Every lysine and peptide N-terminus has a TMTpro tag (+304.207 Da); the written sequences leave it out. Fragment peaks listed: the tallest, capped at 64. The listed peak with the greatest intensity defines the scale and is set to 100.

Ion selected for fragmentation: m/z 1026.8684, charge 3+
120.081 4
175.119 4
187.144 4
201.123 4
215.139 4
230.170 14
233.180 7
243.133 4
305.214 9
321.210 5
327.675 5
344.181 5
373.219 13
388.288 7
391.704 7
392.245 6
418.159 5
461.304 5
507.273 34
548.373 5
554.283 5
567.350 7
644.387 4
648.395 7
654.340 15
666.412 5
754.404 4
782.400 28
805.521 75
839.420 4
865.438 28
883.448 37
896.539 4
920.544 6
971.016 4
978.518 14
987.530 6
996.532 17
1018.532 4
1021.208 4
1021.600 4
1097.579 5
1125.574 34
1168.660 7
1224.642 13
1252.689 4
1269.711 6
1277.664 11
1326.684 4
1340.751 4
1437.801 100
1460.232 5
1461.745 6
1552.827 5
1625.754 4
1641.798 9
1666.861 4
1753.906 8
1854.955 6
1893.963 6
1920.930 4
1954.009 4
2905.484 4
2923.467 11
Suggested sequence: SDFQTLEVTSNDPATFTDKPTR
Certainty: firm, 99%
Formula: C122[13C]14H214N30[15N]4O46; Matched intensity: 78%; Cleavages seen: 20 of 21; Protein match: Platelet endothelial cell adhesion molecule (Pecam1, Q08481); Location: 438-459; Organism: Mus musculus; Neutral mass: 3077.583 Da; Order not fixed by the main ion series: P20-T21
Interpreted peaks: 175.119 -> y1, 373.219 -> y3, 805.521 -> y4, 920.544 -> y5, 1021.600 -> y6, 1168.660 -> y7, 1269.711 -> y8, 1340.751 -> y9, 1437.801 -> y10, 1552.827 -> y11, 1666.861 -> y12, 1753.906 -> y13, 1854.955 -> y14, 1954.009 -> y15, 392.245 -> b1, 507.273 -> b2, 654.340 -> b3, 782.400 -> b4, 883.448 -> b5, 996.532 -> b6, 1125.574 -> b7, 1224.642 -> b8, 1641.798 -> b12, 1252.689 -> y8-NH3, 1277.664 -> y20-H2O++, 865.438 -> b5-H2O, 978.518 -> b6-H2O, 754.404 -> a4, 1097.579 -> a7, 187.144 -> int. TL-CO, 201.123 -> int. VT, 215.139 -> int. TL, 243.133 -> int. LE, 344.181 -> int. TLE, 418.159 -> int. TSND, 120.081 -> Imm-F, 305.214 -> whole tag

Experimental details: Taxon: Mus musculus. Recorded for this sample: strain: C57BL/6J; genotype: wild type; mixed in run: ages 6, 15, 24 and 30 months. Digestion protease: trypsin. The instrument in this experiment was Orbitrap Fusion Lumos.